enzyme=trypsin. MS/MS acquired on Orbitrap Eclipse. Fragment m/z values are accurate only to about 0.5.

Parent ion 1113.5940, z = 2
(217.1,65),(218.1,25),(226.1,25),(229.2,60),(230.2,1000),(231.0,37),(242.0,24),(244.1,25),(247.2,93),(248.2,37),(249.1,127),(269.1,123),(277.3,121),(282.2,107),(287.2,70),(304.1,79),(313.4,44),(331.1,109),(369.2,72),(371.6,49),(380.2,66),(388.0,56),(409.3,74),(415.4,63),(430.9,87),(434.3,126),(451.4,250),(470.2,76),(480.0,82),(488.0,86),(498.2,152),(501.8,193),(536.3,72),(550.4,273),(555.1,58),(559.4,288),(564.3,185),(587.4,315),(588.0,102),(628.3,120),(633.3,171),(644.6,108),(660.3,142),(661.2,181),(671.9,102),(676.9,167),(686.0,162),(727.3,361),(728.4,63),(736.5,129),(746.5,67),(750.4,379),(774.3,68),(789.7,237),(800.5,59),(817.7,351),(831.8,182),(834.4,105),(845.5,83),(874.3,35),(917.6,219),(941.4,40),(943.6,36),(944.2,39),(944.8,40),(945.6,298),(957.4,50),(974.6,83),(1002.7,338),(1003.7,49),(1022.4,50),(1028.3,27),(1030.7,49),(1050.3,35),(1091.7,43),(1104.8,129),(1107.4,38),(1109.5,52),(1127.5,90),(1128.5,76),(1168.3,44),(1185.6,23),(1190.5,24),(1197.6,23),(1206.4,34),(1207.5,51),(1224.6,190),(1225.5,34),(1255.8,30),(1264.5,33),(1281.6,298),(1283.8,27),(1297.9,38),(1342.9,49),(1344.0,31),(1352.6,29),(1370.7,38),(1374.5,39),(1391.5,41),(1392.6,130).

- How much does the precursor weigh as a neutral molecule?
  2225.173 Da [(m/z − 1.00728) × 2].

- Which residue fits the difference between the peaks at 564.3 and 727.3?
  Gap of 163.0 observed, consistent with residue mass 163.1 for tyrosine (Y).

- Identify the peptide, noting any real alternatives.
  [+229.1629]-K[+229.1629]TEQGPPSSEYIFER (confident)

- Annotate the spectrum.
  - y2-NH3, 287.2
- y2, 304.1
- y3-NH3, 434.3
- y3, 451.4
- a1, 559.4
- y4, 564.3
- b1, 587.4
- b9(2+), 686.0
- y5, 727.3
- y5 iso1, 728.4
- b10(2+), 750.4
- a3, 789.7
- b3-NH3, 800.5
- b3, 817.7
- a4, 917.6
- y7, 943.6
- b4, 945.6
- a5, 974.6
- b5, 1002.7
- b5 iso1, 1003.7
- precursor-H2O(2+), 1104.8
- y9-H2O, 1109.5
- y9, 1127.5
- y9 iso1, 1128.5
- y10, 1224.6
- y10 iso1, 1225.5
- a8, 1255.8
- y11-NH3, 1264.5
- y11, 1281.6
- b8, 1283.8
- b9, 1370.7
- y12-NH3, 1392.6

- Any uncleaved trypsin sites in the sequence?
  Uncut after K1; total 1.